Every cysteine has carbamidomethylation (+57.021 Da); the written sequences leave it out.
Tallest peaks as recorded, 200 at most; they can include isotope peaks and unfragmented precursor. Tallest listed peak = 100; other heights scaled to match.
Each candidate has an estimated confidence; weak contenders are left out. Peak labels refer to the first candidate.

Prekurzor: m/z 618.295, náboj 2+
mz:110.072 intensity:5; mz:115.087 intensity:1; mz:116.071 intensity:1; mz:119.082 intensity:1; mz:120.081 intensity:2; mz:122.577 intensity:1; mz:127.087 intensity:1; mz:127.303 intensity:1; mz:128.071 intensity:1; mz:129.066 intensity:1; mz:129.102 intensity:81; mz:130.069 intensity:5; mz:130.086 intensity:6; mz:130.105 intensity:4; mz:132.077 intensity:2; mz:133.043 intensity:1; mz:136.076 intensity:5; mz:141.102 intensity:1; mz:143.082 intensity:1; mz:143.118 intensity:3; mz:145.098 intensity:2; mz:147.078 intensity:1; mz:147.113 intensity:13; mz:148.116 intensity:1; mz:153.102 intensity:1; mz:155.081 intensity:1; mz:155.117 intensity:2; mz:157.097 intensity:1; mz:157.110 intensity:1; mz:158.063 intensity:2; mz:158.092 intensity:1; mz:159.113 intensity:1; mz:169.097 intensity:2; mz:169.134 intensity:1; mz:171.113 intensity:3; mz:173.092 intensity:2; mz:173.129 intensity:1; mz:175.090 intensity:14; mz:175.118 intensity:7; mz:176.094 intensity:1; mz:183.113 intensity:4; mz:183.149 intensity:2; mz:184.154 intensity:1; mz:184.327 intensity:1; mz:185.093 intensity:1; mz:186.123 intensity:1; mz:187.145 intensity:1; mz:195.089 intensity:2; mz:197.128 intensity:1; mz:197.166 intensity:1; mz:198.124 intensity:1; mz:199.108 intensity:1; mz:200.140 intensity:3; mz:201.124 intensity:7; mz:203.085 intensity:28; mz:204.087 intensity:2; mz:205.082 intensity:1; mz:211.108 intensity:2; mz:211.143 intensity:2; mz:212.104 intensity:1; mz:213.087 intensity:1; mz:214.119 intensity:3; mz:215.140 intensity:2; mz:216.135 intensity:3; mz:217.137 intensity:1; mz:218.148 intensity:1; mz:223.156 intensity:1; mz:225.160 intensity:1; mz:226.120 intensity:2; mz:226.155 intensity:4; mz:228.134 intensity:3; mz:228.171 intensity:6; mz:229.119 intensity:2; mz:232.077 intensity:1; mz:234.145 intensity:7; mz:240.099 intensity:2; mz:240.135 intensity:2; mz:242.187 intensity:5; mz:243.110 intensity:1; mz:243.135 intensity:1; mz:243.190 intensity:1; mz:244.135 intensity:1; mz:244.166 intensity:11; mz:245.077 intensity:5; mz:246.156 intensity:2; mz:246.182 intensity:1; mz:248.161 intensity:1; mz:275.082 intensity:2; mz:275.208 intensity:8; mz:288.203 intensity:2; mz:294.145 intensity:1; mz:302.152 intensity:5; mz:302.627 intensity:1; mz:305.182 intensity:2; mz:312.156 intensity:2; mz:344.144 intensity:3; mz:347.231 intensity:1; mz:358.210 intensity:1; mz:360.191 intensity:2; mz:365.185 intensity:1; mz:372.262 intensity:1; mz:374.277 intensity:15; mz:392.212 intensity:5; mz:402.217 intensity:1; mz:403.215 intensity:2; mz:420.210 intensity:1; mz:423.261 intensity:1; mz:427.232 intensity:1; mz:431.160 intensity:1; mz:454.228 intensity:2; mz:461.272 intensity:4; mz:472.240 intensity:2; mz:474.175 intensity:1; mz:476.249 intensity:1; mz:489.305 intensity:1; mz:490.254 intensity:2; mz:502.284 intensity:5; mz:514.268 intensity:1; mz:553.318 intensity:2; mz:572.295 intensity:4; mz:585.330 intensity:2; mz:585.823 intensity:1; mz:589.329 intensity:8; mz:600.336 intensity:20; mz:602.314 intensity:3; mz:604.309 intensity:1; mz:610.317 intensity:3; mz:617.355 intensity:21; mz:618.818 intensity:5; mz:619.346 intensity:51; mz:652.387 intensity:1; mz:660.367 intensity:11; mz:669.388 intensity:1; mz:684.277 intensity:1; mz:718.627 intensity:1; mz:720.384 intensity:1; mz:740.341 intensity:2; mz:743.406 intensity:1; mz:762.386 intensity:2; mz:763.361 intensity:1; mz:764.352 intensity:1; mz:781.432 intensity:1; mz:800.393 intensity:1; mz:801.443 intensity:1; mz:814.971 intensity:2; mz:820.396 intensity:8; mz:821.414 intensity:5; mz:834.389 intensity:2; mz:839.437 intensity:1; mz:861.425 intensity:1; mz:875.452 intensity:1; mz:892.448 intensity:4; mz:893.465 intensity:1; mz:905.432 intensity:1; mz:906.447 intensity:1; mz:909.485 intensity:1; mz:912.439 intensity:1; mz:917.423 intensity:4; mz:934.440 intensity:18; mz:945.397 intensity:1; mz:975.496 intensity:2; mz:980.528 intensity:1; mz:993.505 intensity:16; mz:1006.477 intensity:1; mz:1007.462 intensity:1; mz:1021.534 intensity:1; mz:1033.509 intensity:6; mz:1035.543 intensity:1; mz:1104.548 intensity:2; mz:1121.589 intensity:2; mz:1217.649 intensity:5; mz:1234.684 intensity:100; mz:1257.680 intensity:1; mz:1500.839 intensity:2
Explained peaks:
129.102: y1-H2O
130.086: y1-NH3
130.105: y1-H2O 13C
133.043: C(cam) immonium
147.113: y1
148.116: y1 13C
175.090: a2
176.094: a2 13C
203.085: b2
204.087: b2 13C
216.135: y2-H2O
217.137: y2-H2O 13C
234.145: y2
302.152: b3
347.231: y3
427.232: internal-AQNI
461.272: y4
474.175: internal-NCAQ
589.329: y5
660.367: y6
820.396: y7
917.423: y8-NH3
934.440: y8
1033.509: y9
1104.548: y10
Match: MAVNCAQNISK
How sure: 99%
Alternatives: none
Mods: only the fixed ones | Chemical formula: C49H86N16O17S2 | Share of listed intensity explained: 32% | Backbone bonds with an ion: 10 of 10 | Protein match: Acyl-coenzyme A oxidase (LOC100824216, I1H236) | Protein's organism: Brachypodium distachyon | Neutral mass: 1234.575 Da | Order not shown by the fragments: none

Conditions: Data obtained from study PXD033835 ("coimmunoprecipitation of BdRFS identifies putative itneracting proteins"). Taxonomy: Brachypodium distachyon. Proteolysis: trypsin. Acquisition instrument: Q Exactive HF. Processing: isotope clusters collapsed and converted to charge 1; other peaks left as measured.